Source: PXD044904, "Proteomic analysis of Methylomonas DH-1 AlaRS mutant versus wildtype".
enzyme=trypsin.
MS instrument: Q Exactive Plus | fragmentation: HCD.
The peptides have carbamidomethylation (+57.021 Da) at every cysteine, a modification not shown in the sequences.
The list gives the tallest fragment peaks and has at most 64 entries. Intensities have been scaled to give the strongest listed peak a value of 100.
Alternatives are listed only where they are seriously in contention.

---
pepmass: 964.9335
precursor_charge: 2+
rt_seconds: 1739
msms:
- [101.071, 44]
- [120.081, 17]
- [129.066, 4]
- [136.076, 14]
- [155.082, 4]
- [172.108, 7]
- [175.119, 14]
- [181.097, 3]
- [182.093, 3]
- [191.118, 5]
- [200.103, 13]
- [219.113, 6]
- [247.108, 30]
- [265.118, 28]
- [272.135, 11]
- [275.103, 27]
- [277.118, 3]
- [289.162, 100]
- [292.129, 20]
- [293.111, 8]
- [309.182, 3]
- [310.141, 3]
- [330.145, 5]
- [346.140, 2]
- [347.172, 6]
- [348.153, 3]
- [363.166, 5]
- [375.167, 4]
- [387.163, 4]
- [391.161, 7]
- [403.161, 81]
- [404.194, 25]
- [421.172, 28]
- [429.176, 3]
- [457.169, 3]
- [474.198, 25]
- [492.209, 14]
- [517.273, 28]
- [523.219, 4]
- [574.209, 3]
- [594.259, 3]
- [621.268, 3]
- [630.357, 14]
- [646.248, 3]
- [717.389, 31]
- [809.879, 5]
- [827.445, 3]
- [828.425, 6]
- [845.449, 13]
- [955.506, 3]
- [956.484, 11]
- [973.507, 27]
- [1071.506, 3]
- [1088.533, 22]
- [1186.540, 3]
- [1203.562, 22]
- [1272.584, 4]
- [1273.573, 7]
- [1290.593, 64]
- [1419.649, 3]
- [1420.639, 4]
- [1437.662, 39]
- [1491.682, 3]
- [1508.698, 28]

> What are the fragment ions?
175.119 is y1 +R; 289.162 is y2 +N; 517.273 is y4 +LD; 630.357 is y5 +L; 717.389 is y6 +S; 845.449 is y7 +Q; 973.507 is y8 +Q; 1088.533 is y9 +D; 1203.562 is y10 +D; 1290.593 is y11 +S; 1437.662 is y12 +F; 1508.698 is y13 +A; 293.111 is b2 +EY; 421.172 is b3 +Q; 492.209 is b4 +A; 272.135 is y2-NH3; 387.163 is y3-NH3; 827.445 is y7-H2O; 828.425 is y7-NH3; 956.484 is y8-NH3; 1071.506 is y9-NH3; 1186.540 is y10-NH3; 1272.584 is y11-H2O; 1273.573 is y11-NH3; 1419.649 is y12-H2O; 1420.639 is y12-NH3; 1491.682 is y13-NH3; 809.879 is y14-H2O^2; 275.103 is b2-H2O; 403.161 is b3-H2O; 474.198 is b4-H2O; 621.268 is b5-H2O; 265.118 is a2; 172.108 is internal QA-CO; 191.118 is internal AF-CO; 200.103 is internal QA; 219.113 is internal AF; 292.129 is internal YQ; 347.172 is internal QAF; 363.166 is internal YQA; 101.071 is immonium Q; 120.081 is immonium F; 136.076 is immonium Y

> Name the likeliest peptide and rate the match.
EYQAFSDDQQSLLDNR - 99%

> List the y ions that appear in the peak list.
y1, y2, y4, y5, y6, y7, y8, y9, y10, y11, y12 and y13.

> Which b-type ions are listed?
b2, b3 and b4.

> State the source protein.
Formate dehydrogenase (A1356_08805, A0AA91I621, Methylomonas koyamae), residues 930 to 945; number of other genes with the same peptide: 1.

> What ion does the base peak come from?
Ion: y2. m/z: 289.162. Corresponds to the last 2 residues (NR), charge 1+.